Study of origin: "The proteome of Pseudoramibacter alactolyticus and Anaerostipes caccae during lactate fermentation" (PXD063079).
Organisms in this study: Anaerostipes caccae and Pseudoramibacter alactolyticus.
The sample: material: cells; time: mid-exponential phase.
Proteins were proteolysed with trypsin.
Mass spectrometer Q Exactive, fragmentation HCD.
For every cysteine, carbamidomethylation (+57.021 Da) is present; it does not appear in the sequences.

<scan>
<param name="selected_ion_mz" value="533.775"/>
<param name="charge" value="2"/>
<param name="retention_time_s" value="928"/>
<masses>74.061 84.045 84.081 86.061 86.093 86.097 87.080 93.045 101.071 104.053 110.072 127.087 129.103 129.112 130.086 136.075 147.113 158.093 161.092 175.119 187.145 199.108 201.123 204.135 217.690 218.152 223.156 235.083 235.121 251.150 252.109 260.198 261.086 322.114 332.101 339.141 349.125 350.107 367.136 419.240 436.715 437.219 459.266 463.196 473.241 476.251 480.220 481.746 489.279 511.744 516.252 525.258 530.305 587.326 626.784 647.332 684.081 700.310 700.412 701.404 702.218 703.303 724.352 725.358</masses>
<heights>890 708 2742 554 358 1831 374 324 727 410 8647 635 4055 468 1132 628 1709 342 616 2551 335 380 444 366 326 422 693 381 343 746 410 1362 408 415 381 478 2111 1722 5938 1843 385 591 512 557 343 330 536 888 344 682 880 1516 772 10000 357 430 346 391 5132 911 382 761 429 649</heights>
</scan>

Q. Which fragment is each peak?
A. 175.119 -> y1, 459.266 -> y5, 530.305 -> y6, 587.326 -> y7, 700.412 -> y8, 419.240 -> y9(2+), 367.136 -> b3, 480.220 -> b4, 158.093 -> y1-NH3, 349.125 -> b3-H2O, 350.107 -> b3-NH3, 463.196 -> b4-NH3, 339.141 -> a3, 525.258 -> parent-NH3(2+), 223.156 -> int HI-CO, 251.150 -> int HI, 252.109 -> int NH, 86.097 -> immonium L/I, 110.072 -> immonium H, 129.112 -> immonium R

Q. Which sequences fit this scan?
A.
1. DNHIGAAGGVR, probability 0.99

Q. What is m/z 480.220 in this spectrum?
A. The peak at m/z 480.220 comes from b4, that is, the first 4 residues (DNHI), charge 1+.

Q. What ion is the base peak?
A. That peak, m/z 587.326, is y7: the last 7 residues (GAAGGVR), charge 1+.